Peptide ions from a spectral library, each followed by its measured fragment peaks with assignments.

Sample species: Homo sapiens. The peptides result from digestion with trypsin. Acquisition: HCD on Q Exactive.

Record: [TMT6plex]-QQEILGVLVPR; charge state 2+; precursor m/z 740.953
1326.79 | 55
1323.78 | 55
1322.78 | 20
1309.76 | 5
1251.74 | 12
1209.74 | 12 (b9)
1123.68 | 36 (y10)
1110.67 | 31 (b8)
1013.53 | 5
997.59 | 51 (b7)
995.63 | 21 (y9)
980.56 | 5 (b7-17)
969.60 | 12 (a7)
898.52 | 75 (b6)
870.41 | 13
866.58 | 21 (y8)
849.46 | 11
841.50 | 27 (b5)
773.35 | 11
753.50 | 18 (y7)
732.44 | 18 (p-17^2+)
728.41 | 51 (b4)
717.37 | 18
702.39 | 15
700.42 | 5 (a4)
664.34 | 5
645.38 | 30
640.42 | 17 (y6)
636.43 | 12
615.33 | 63 (b3)
587.34 | 7 (a3)
545.35 | 5
534.35 | 4
531.33 | 5
489.36 | 16
486.29 | 22 (b2)
484.33 | 5 (y4)
464.76 | 7
458.29 | 6 (a2)
449.76 | 5
433.30 | 7
418.25 | 5
376.28 | 39
364.71 | 6
359.19 | 22
358.23 | 38 (b1)
330.23 | 33 (a1)
327.13 | 6
308.17 | 5
272.17 | 49 (y2)
270.18 | 6 (int LGV)
258.11 | 7 (int QE)
255.14 | 49 (y2-17)
248.18 | 28
247.20 | 5
230.17 | 100 (whole tag)
188.16 | 6
176.16 | 4
175.12 | 23 (y1)
173.15 | 5
159.09 | 14
158.09 | 6 (y1-17)
136.08 | 42
120.08 | 22
Confidence: 99%

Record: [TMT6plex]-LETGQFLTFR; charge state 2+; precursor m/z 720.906
1286.69 | 53
1283.68 | 60
1282.68 | 34
1268.67 | 7
1266.66 | 10
1265.66 | 9
1242.66 | 5
1239.65 | 7
1211.64 | 22
1119.63 | 7 (b8)
1101.61 | 8 (b8-18)
1098.56 | 34 (y9)
1080.55 | 5 (y9-18)
1075.60 | 5
1018.58 | 17 (b7)
990.58 | 4 (a7)
969.52 | 32 (y8)
925.49 | 4
905.49 | 60 (b6)
877.50 | 13 (a6)
868.47 | 14 (y7)
811.45 | 4 (y6)
758.42 | 77 (b5)
730.43 | 17 (a5)
711.90 | 9 (p-18^2+)
698.89 | 11
683.39 | 5 (y5)
656.46 | 4
647.39 | 11
630.37 | 14 (b4)
573.34 | 15 (b3)
545.35 | 4 (a3)
545.24 | 5
536.32 | 6 (y4)
519.29 | 5 (y4-17)
505.32 | 6
472.30 | 30 (b2)
444.30 | 9 (a2)
434.20 | 5 (int TGQF)
428.26 | 6
423.24 | 7 (y3)
406.21 | 8 (y3-17)
376.28 | 16
362.21 | 4 (int FLT)
343.25 | 30 (b1)
322.19 | 9 (y2)
315.26 | 24 (a1)
305.16 | 17 (y2-17)
287.14 | 8 (int TGQ)
249.12 | 6 (int TF)
248.18 | 17
230.17 | 100 (whole tag)
221.13 | 15 (int TF-28)
215.14 | 5 (int LT)
197.13 | 4 (int LT-18)
190.10 | 7
188.16 | 10
186.15 | 5
186.09 | 6 (int GQ)
176.16 | 5
175.12 | 44 (y1)
158.09 | 12 (y1-17)
136.08 | 4
120.08 | 49 (immonium F)
Confidence: 99%